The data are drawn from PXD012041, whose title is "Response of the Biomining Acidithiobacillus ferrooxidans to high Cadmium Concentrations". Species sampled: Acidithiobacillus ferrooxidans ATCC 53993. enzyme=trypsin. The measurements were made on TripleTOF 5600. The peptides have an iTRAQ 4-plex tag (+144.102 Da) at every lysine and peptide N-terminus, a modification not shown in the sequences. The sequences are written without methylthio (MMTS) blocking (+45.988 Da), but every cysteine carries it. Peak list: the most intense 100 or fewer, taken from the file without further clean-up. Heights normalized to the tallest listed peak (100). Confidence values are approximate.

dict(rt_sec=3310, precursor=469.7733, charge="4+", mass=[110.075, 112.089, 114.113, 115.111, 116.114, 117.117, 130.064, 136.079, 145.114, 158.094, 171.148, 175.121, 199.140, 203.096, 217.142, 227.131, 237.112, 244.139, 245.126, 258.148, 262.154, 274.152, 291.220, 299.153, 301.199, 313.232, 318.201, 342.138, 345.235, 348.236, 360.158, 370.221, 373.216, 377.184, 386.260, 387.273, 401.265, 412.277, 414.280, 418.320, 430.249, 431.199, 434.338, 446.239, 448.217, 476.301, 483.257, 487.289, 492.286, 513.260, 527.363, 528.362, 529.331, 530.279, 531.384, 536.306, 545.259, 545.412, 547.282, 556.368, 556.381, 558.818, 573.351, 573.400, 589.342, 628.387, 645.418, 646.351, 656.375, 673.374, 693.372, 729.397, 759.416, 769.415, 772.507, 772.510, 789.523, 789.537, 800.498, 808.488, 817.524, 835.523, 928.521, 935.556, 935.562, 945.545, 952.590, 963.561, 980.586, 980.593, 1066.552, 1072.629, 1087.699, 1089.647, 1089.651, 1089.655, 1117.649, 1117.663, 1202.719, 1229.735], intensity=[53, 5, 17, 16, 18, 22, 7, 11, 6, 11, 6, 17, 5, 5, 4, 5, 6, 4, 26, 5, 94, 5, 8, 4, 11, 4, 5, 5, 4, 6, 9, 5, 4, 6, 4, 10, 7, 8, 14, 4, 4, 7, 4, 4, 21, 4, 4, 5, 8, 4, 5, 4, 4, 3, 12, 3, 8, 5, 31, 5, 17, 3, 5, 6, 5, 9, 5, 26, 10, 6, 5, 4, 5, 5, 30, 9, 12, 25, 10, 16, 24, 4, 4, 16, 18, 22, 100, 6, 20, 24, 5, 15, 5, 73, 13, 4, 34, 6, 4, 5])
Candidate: KRPFYHIVVADSR (99%)
Modified residues: only the fixed ones | Chemical formula: C81[13C]6H138N24[15N]2O20 | Calculated monoisotopic mass: 1875.0723 Da | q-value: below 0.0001 | Species: Acidithiobacillus ferrooxidans | Order taken from the database: K1-R2, P3-F4
Interpreted peaks: 114.11 reporter, 115.11 reporter, 116.11 reporter, 117.12 reporter, 158.09 y1-NH3, 175.12 y1, 244.14 y2-H2O, 245.13 y2-NH3, 262.15 y2, 360.16 y3-NH3, 373.22 b6+++, 377.18 y3, 448.22 y4, 530.28 y9++, 545.41 a2, 547.28 y5, 556.38 b2-NH3, 573.40 b2, 646.35 y6, 789.54 a4, 800.50 b4-NH3, 817.52 b4, 952.59 a5, 963.56 b5-NH3, 980.59 b5, 1089.66 a6, 1117.65 b6